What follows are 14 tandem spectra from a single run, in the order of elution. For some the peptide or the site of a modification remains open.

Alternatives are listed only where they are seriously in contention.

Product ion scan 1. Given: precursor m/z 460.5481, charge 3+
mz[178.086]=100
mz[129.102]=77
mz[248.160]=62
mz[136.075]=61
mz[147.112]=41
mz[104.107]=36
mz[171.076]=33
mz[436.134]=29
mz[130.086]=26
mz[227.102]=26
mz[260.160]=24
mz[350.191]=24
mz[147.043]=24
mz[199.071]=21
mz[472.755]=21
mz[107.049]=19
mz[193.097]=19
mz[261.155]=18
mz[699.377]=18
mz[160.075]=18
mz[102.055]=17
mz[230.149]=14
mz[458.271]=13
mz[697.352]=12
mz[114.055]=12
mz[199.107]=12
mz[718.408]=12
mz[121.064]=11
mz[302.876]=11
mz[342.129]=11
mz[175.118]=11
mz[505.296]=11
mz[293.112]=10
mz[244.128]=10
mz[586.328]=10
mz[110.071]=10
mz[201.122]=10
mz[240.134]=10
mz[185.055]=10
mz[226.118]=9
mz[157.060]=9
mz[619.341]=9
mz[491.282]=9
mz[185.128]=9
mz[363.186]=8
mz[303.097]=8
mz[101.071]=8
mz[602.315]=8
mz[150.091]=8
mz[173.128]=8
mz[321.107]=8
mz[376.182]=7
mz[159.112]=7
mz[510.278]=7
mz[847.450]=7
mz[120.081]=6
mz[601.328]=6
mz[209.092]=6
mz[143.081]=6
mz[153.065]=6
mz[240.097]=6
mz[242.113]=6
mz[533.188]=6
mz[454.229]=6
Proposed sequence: [Acetyl]-YDDPEVQKDTK
P(correct): 0.85
Other contenders: none in contention
Mods: acetylation on the N-terminus; Precursor mass error: -2.0 ppm; Backbone bonds with an ion: 9 of 10; Precursor neutral mass: 1378.622 Da
Fragment ions:
imm. Q 101.07
imm. E 102.06
y1-H2O 129.10
y1-NH3 130.09
imm. Y 136.08
y1 147.11
a1 178.09
int. PE-CO 199.11
int. PE-H2O 209.09
int. PE 227.10
y2-H2O 230.15
int. KD 244.13
y2 248.16
a2 293.11
b2-H2O 303.10
b2 321.11
int. DPE 342.13
y3 363.19
b3 436.13
int. PEVQ 454.23
y8²⁺ 472.76
y4 491.28
b4 533.19
y5-H2O 601.33
y5-NH3 602.32
y5 619.34
int. PEVQKD 697.35
y6 718.41
y7 847.45

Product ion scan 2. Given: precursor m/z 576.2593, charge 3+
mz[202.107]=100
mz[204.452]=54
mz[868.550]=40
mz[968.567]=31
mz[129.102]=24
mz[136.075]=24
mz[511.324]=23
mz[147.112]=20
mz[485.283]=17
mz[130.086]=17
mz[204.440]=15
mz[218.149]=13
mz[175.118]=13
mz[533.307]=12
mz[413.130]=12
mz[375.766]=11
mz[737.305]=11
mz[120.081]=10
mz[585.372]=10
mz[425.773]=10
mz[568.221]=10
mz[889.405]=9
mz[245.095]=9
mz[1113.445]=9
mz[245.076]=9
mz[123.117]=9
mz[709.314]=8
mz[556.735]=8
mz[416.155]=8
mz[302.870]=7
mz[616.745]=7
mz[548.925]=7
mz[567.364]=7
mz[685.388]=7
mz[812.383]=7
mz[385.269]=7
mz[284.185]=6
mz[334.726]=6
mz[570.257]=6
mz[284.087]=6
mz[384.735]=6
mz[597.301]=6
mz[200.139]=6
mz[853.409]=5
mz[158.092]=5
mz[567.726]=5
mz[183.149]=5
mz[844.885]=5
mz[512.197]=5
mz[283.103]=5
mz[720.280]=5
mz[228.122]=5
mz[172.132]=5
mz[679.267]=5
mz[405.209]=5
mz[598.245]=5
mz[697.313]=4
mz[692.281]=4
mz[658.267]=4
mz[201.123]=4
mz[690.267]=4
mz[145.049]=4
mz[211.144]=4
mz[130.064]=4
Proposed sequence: QGDEVSVHYDPM[Oxidation]IAK + a sodium ion in place of a proton (+21.982 Da) (site open)
P(correct): 0.35
Other contenders: none in contention
Precursor neutral mass: 1725.756 Da
Fragment ions:
y1-H2O 129.10
y1-NH3 130.09
imm. Y 136.08
y1 147.11
a2 158.09
y2-H2O 200.14
y2-NH3 201.12
y2 218.15
b3-H2O 283.10
b3-NH3 284.09
int. HYD 416.16
y5-CH4SO 511.32
b10-H2O²⁺ 567.73
b10-NH3²⁺ 568.22
precursor-H2O³⁺ 570.26
b11-NH3²⁺ 616.75
b12-NH3²⁺ 690.27
a7 709.31
b7-NH3 720.28
b7 737.31
y7 853.41

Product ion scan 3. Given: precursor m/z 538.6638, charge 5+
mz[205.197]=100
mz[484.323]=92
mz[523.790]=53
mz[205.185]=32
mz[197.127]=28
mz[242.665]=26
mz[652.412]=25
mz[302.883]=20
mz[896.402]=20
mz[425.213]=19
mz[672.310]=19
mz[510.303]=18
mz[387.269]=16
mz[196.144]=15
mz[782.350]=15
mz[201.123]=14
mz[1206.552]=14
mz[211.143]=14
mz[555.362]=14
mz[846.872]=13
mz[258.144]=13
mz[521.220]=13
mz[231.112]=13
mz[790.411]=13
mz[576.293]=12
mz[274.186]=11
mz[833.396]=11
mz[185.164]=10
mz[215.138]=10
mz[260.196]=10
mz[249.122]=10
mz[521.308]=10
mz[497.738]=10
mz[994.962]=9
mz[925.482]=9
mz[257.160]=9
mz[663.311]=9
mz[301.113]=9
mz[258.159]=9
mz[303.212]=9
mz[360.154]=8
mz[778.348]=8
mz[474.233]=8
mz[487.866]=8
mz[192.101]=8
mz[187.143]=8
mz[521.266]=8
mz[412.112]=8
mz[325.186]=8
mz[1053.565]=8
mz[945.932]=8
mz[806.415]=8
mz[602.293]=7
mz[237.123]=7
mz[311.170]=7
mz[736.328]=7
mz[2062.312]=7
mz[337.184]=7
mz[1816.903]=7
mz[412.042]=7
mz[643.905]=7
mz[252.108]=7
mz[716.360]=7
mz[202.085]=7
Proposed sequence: SIMAAAGVPVVEGYHGKDQSDQC[Carbamidomethyl]LR at M+1
P(correct): 0.99
Other contenders: none in contention
Mods: carbamidomethylation on C23; Backbone bonds with an ion: 12 of 24; Precursor neutral mass: 2688.283 Da (M+1 peak)
Fragment ions:
b2 201.12
b5 474.23
y4 576.29
b7 602.29
y17³⁺ 663.31
y11²⁺ 672.31
y6 778.35
y13²⁺ 782.35
y14²⁺ 846.87
y15²⁺ 896.40
y16²⁺ 945.93
y10 1206.55

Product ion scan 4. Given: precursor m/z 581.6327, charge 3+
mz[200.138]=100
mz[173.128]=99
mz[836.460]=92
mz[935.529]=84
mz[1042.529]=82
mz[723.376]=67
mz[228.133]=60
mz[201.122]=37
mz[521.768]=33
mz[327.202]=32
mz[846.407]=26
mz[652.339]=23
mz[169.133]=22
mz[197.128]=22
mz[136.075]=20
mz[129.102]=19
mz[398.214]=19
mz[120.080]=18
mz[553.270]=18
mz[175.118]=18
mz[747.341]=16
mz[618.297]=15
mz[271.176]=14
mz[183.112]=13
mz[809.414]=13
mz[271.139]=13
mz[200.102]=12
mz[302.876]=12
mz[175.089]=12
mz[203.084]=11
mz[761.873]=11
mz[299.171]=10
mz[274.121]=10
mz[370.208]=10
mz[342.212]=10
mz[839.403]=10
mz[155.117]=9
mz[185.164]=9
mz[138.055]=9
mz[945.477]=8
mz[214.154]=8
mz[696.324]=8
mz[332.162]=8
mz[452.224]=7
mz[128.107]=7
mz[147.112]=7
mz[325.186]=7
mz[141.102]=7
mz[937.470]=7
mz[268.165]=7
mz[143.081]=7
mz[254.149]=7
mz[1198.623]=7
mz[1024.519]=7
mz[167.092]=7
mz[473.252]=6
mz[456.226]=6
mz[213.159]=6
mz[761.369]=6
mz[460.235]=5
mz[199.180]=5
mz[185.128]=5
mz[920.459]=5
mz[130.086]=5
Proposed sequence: SIMAAAGVPVVEGYH[Carbamidomethyl]GK
P(correct): 0.75
Other contenders: none in contention
Precursor neutral mass: 1741.876 Da
Fragment ions:
y1-H2O 129.10
y1-NH3 130.09
imm. Y 136.08
y1 147.11
a2 173.13
b2-H2O 183.11
int. AAG 200.10
b2 201.12
int. AGV 228.13
int. GVP 254.15
int. AAAG 271.14
int. MAA 274.12
int. AAGV 299.17
int. AGVP 325.19
b3 332.16
y3 398.21
b5-H2O 456.23
y9²⁺ 521.77
y5 618.30
y6 747.34
b15-H2O²⁺ 761.37
b15-H2O²⁺ iso1 761.87
y7 846.41
y8 945.48
y9-H2O 1024.52
y9 1042.53
y11 1198.62

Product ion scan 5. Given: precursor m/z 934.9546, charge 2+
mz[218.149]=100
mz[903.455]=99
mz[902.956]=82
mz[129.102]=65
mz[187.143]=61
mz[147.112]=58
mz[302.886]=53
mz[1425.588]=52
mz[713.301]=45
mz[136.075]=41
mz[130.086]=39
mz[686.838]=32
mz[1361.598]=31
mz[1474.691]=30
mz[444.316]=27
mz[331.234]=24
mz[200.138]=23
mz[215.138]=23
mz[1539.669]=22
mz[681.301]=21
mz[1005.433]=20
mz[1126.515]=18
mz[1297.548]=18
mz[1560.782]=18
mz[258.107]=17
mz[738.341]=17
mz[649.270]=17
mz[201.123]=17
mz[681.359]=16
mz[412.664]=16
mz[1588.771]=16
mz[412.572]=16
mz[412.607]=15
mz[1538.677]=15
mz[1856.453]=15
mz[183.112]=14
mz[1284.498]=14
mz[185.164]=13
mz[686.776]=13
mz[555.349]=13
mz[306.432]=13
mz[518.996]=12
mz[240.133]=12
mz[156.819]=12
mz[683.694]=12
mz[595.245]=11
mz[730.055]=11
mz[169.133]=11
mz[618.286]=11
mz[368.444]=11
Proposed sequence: TLNDM[Oxidation]RQ[Deamidated]EYEQLIAK
P(correct): 0.60
Other contenders: TLN[Deamidated]DM[Oxidation]RQEYEQLIAK (0.35)
Too few site-determining ions to place the modification firmly.
Precursor neutral mass: 1867.895 Da
Fragment ions (first sequence):
y1-H2O 129.10
y1-NH3 130.09
imm. Y 136.08
y1 147.11
a2 187.14
y2-H2O 200.14
y2-NH3 201.12
b2 215.14
y2 218.15
int. EQ 258.11
y3 331.23
y4 444.32
y5-NH3 555.35
b10²⁺ 649.27
b11²⁺ 713.30
precursor-CH4SO²⁺ 902.96
precursor-CH4SO²⁺ iso1 903.46
b8 1005.43
b10 1297.55
b11-CH4SO 1361.60
b11 1425.59
b12 1538.68
b12 iso1 1539.67

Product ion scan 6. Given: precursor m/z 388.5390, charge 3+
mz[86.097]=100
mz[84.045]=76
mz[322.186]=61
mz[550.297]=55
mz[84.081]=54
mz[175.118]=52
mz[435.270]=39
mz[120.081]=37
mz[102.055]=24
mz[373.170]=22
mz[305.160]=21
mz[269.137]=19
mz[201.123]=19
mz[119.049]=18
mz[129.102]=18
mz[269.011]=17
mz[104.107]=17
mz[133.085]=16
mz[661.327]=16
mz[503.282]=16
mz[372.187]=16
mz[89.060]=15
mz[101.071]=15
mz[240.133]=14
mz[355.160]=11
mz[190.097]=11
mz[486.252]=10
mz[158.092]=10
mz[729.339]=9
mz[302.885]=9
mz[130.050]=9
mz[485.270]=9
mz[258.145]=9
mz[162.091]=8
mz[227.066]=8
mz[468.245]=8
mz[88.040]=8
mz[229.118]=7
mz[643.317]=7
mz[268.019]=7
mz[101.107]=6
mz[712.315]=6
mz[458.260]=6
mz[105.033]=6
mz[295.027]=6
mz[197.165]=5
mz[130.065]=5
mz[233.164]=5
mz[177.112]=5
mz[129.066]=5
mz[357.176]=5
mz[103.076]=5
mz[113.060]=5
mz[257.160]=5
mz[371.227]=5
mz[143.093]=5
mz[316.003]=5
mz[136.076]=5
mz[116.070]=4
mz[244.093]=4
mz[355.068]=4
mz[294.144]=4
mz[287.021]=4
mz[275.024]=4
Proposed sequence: KQDLQ[Deamidated]DLFR
P(correct): 0.65
Other contenders: KQ[Deamidated]DLQDLFR (0.30)
Too few site-determining ions to place the modification firmly.
Precursor neutral mass: 1162.595 Da
Fragment ions (first sequence):
imm. Q-NH3 84.05
imm. K-NH3 84.08
imm. L/I 86.10
imm. D 88.04
imm. Q 101.07
a1 101.11
b2-H2O²⁺ 120.08
y1-NH3 158.09
y1 175.12
int. DL-CO 201.12
int. DL 229.12
b2-NH3 240.13
int. QD 244.09
b2 257.16
y2-NH3 305.16
y2 322.19
b3-NH3 355.16
int. QDL 357.18
b3 372.19
y3 435.27
b4-NH3 468.25
b4 485.27
y4 550.30
y5-H2O 661.33
b6-NH3 712.32
b6 729.34

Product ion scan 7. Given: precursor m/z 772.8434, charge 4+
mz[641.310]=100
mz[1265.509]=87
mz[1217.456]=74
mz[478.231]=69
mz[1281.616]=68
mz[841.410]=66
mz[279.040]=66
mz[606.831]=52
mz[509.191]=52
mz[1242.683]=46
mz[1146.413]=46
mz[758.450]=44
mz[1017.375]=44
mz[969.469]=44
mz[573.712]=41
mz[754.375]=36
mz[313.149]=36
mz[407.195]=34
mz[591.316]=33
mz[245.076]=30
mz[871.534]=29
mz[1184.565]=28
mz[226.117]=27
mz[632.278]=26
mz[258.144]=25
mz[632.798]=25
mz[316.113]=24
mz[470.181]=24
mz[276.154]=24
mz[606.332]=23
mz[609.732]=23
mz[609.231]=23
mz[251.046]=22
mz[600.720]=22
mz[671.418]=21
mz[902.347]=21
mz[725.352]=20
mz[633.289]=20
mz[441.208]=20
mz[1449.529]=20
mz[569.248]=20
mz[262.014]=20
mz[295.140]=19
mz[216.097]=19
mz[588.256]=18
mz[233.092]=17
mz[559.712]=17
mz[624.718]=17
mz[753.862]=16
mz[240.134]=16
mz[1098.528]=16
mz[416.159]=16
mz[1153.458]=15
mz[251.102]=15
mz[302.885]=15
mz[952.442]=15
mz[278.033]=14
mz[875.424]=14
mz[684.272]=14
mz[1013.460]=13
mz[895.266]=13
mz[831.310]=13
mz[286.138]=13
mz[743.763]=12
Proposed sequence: NSMHVDM[Oxidation]ADEAYSIGPAPSQQSYLAMEK at M+2
P(correct): 0.99
Other contenders: none in contention
Mods: oxidation on M7; Backbone bonds with an ion: 19 of 27; Precursor neutral mass: 3087.344 Da (M+2 peak)
Fragment ions:
int. SQ 216.10
int. GPA 226.12
int. YS-H2O 233.09
int. DE 245.08
int. YS 251.10
y2-H2O 258.14
y2 276.15
int. PSQ-H2O 295.14
int. PSQ 313.15
int. ADE 316.11
y3 407.20
b7²⁺ 416.16
int. PSQQ 441.21
b4 470.18
y4 478.23
b9²⁺ 509.19
b5 569.25
b10²⁺ 573.71
y5 591.32
b11-NH3²⁺ 600.72
b11²⁺ 609.23
b11²⁺ iso1 609.73
y11-NH3²⁺ 632.80
y11²⁺ 641.31
b6 684.27
y13²⁺ 725.35
y14²⁺ 753.86
y6 754.38
b7 831.31
y7 841.41
b8 902.35
y8-NH3 952.44
y8 969.47
b9 1017.38
b10 1146.41
b11-CH4SO 1153.46
y10 1184.57
b11 1217.46
y11 1281.62
b13-H2O 1449.53

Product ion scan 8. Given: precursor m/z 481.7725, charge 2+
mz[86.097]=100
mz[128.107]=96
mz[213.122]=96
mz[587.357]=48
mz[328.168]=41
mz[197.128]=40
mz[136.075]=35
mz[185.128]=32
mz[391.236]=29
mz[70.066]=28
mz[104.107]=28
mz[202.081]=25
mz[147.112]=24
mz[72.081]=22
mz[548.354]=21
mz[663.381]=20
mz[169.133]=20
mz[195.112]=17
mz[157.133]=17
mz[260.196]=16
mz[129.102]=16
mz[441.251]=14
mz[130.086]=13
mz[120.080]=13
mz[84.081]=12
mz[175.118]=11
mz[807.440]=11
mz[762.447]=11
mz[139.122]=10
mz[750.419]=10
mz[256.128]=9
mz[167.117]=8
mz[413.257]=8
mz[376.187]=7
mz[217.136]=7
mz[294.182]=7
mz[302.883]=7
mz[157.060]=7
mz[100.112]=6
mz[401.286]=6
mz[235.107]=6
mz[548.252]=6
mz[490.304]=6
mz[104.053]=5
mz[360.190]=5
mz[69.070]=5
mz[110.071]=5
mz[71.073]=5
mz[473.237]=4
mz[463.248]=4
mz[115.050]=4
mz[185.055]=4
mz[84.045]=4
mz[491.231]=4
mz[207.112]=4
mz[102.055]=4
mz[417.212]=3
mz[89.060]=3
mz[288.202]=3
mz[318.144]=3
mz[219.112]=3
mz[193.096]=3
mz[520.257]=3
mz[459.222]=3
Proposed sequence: [Acetyl]-IGYPVMIK
P(correct): 0.90
Other contenders: none in contention
Mods: acetylation on the N-terminus; Precursor mass error: -0.2 ppm; Backbone bonds with an ion: 7 of 7; Precursor neutral mass: 961.530 Da
Fragment ions:
imm. P 70.07
imm. V 72.08
imm. K-NH3 84.08
imm. L/I 86.10
imm. M 104.05
a1 128.11
y1-H2O 129.10
y1-NH3 130.09
imm. Y 136.08
y1 147.11
int. PV-CO 169.13
a2 185.13
b2-H2O 195.11
int. PV 197.13
b2 213.12
y2 260.20
y5²⁺ 294.18
int. GYP 318.14
int. PVM 328.17
int. YPV 360.19
b3 376.19
y3 391.24
int. GYPV 417.21
int. PVMI 441.25
b4 473.24
y4 490.30
int. YPVM 491.23
y5 587.36
y6 750.42
y7 807.44

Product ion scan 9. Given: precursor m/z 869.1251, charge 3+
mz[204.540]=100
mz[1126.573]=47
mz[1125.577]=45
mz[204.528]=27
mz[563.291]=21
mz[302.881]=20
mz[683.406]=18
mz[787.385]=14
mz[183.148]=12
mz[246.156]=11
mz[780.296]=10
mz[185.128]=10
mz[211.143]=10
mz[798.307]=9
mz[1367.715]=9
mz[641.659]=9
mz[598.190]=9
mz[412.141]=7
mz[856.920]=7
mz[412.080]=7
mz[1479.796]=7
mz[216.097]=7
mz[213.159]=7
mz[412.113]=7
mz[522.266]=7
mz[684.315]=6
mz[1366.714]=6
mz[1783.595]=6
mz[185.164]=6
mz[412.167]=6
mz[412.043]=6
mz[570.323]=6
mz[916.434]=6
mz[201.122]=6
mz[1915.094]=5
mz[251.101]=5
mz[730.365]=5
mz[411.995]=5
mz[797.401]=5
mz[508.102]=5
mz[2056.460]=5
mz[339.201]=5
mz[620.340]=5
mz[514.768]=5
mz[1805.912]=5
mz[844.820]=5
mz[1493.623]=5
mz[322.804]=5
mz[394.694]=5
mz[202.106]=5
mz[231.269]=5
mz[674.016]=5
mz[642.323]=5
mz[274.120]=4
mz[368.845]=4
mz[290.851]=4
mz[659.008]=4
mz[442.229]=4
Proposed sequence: IAAGEKIPLSQ[Deamidated]EEIPLQGHAFEAR
P(correct): 0.35
Other contenders: IAAGEKIPLSQEEIPLQ[Deamidated]GHAFEAR (0.05)
Too few site-determining ions to place the modification firmly.
Precursor neutral mass: 2604.353 Da
Fragment ions (first sequence):
b2 185.13
y2 246.16
int. PLQ 339.20
b5 442.23
y9²⁺ 514.77
y4 522.27
y10²⁺ 563.29
b6 570.32
b7 683.41
y6 730.37
y7 787.39
y15²⁺ 856.92
y10 1125.58
y10 iso1 1126.57
b13 1367.72

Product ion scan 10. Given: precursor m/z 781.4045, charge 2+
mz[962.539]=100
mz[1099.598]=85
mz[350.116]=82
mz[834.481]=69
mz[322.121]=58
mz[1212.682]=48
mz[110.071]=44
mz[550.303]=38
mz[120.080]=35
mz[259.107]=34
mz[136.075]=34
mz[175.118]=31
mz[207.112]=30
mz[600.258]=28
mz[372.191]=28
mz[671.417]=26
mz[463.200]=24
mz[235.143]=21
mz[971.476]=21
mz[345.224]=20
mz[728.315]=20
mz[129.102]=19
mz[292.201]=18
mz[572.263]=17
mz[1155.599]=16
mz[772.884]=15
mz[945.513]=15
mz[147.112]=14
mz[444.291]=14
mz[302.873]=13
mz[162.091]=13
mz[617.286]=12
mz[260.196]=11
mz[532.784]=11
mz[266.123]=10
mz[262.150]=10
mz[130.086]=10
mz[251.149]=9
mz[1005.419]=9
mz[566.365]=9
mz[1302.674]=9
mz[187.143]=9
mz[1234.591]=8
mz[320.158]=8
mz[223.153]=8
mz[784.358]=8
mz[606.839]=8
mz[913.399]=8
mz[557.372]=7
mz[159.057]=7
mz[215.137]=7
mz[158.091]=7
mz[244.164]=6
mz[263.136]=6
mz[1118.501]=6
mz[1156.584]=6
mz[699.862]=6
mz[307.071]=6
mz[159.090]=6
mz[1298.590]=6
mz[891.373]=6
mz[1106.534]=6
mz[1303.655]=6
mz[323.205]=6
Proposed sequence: [Delta:H(2)C(2)]-YC[Carbamidomethyl]LHQYNIVGLR
P(correct): 0.85
Other contenders: none in contention
Mods: an acetaldehyde adduct on the N-terminus and carbamidomethylation on C2; Precursor mass error: +4.7 ppm; Backbone bonds with an ion: 9 of 11; Precursor neutral mass: 1560.794 Da
Fragment ions:
imm. H 110.07
imm. Y 136.08
y1-NH3 158.09
a1 162.09
y1 175.12
int. LH-CO 223.15
int. LH 251.15
int. HQ 266.12
a2 322.12
y3 345.22
b2 350.12
y4 444.29
b3 463.20
y9²⁺ 550.30
y5 557.37
a4 572.26
b4 600.26
y10²⁺ 606.84
y6 671.42
b5 728.32
precursor-NH3²⁺ 772.88
y7 834.48
b6 891.37
y8-NH3 945.51
y8 962.54
b7 1005.42
y9 1099.60
b8 1118.50
y10 1212.68

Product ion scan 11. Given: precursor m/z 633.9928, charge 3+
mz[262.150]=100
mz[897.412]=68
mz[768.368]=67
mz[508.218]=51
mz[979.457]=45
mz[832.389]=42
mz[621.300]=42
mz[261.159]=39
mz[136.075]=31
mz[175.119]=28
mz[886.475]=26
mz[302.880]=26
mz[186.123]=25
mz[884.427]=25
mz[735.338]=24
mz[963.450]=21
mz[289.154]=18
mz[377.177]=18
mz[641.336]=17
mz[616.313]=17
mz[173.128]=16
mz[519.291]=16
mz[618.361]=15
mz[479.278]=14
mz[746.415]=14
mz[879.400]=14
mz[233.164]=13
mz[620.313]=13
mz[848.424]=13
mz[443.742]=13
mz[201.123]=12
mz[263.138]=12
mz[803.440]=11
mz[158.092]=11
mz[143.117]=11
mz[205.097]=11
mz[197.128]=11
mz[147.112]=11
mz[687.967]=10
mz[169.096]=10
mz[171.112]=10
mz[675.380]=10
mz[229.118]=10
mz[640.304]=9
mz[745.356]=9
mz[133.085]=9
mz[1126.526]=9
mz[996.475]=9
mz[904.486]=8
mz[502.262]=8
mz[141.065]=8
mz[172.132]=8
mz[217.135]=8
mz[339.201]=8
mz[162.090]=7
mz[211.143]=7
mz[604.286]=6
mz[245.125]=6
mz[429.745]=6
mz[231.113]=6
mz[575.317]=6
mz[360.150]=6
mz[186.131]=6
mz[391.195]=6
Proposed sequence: AVK[Carbamidomethyl]YVGAGTVEFIMDSR
P(correct): 0.75
Other contenders: none in contention
Precursor neutral mass: 1898.957 Da
Fragment ions:
imm. Y 136.08
a2 143.12
y1-NH3 158.09
b2 171.11
int. TV-CO 173.13
y1 175.12
int. TV 201.12
int. VE 229.12
int. FI-CO 233.16
y2-NH3 245.13
int. FI 261.16
y2 262.15
int. YV 263.14
b3-NH3 339.20
y3-NH3 360.15
y3 377.18
int. YVGA 391.20
b9-H2O²⁺ 443.74
b4-NH3 502.26
y4 508.22
b4 519.29
b5 618.36
y5 621.30
b6 675.38
b7 746.42
y6 768.37
b8 803.44
y7-H2O 879.40
b9-H2O 886.48
y7 897.41
b9 904.49
y8-NH3 979.46
y8 996.48

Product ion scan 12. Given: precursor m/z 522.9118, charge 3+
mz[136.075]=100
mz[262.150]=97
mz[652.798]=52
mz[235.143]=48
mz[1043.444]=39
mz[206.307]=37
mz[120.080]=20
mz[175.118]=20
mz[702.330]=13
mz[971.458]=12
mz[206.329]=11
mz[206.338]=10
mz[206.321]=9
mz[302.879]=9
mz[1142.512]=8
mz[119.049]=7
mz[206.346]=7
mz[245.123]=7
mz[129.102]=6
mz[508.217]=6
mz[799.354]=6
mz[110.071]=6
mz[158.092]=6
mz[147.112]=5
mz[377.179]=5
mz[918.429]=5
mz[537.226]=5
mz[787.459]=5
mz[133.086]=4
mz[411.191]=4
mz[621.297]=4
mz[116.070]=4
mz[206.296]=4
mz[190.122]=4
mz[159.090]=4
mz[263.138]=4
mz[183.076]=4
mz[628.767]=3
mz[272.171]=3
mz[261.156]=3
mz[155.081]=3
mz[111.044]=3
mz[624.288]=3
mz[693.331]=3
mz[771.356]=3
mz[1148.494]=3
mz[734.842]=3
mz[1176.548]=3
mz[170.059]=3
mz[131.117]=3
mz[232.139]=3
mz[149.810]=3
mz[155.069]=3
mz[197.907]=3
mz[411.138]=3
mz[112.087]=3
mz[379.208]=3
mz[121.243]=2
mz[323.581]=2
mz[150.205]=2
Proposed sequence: YVGAGTVEFIMDSR plus a sodium ion in place of a proton (+21.982 Da), site not determined
P(correct): 0.90
Other contenders: none in contention
Precursor neutral mass: 1565.714 Da
Fragment ions:
imm. R-NH3 112.09
imm. F 120.08
imm. Y 136.08
y1-NH3 158.09
y1 175.12
a2 235.14
y2-NH3 245.12
y2 262.15
b2 263.14
y3 377.18
y4 508.22
y5 621.30
y11²⁺ 624.29
y12²⁺ 652.80
y13-H2O²⁺ 693.33
y13²⁺ 702.33
b8 799.35

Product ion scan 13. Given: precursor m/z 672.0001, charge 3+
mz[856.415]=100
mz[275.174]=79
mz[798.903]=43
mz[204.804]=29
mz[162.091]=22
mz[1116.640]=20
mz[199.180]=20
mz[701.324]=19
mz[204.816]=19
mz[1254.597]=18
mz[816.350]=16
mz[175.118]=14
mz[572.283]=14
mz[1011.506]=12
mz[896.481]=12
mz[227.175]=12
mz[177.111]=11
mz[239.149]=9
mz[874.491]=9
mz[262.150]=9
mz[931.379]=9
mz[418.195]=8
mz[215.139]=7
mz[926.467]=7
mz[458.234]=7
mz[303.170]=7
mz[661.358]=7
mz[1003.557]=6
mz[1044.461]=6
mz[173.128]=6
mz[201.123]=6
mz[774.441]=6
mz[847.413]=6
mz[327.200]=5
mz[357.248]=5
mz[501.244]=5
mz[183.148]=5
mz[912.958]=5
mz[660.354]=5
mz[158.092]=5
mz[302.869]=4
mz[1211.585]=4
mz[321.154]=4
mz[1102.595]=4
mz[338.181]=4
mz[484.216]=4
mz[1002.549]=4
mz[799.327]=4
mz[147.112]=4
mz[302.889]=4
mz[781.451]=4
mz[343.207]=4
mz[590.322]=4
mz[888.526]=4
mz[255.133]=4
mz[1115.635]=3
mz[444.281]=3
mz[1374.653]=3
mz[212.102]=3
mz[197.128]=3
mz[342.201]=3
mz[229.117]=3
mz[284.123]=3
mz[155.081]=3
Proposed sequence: [Delta:H(2)C(2)]-YLDSVRPLLDDEAYYR
P(correct): 0.90
Other contenders: none in contention
Mods: an acetaldehyde adduct on the N-terminus; Precursor mass error: -2.9 ppm; Backbone bonds with an ion: 12 of 15; Precursor neutral mass: 2012.978 Da
Fragment ions:
y1-NH3 158.09
a1 162.09
y1 175.12
int. LL-CO 199.18
int. LD-CO 201.12
int. LL 227.18
int. LD 229.12
a2 275.17
b2 303.17
y2-NH3 321.15
y2 338.18
int. LLD 342.20
int. SVR 343.21
b3 418.20
int. DSVR 458.23
y3-NH3 484.22
y3 501.24
y4 572.28
y5 701.32
y13²⁺ 798.90
y6-NH3 799.33
y6 816.35
y14-H2O²⁺ 847.41
y14²⁺ 856.42
y15²⁺ 912.96
y7 931.38
y8 1044.46
y10 1254.60

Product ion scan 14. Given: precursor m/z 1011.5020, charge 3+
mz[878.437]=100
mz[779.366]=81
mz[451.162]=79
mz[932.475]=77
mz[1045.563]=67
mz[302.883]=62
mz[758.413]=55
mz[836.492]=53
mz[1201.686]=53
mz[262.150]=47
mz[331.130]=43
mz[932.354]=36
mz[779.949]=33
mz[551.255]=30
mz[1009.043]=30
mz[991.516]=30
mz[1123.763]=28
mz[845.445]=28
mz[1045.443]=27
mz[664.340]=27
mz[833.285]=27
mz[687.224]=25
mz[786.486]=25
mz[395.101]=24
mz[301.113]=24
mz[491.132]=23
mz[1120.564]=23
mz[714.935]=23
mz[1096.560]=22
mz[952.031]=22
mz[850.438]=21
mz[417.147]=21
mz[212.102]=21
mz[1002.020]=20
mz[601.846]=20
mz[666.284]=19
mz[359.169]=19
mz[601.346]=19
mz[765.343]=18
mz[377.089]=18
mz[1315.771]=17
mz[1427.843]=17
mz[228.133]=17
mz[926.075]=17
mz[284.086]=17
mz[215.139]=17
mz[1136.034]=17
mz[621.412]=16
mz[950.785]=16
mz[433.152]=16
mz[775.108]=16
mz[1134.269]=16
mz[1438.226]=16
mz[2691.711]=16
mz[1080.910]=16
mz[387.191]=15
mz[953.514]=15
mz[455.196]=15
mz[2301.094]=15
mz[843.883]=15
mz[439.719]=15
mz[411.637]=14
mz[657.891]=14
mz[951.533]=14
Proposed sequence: not identified
Precursor neutral mass: 3031.484 Da

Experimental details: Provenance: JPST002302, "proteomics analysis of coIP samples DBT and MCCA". Species: Mus musculus. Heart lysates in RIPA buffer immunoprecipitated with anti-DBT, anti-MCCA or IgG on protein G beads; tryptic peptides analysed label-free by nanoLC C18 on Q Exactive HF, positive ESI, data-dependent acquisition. The sample: treatment: anti-MCCA antibody pull-down. Protease: trypsin. MS2 fragmentation method: HCD.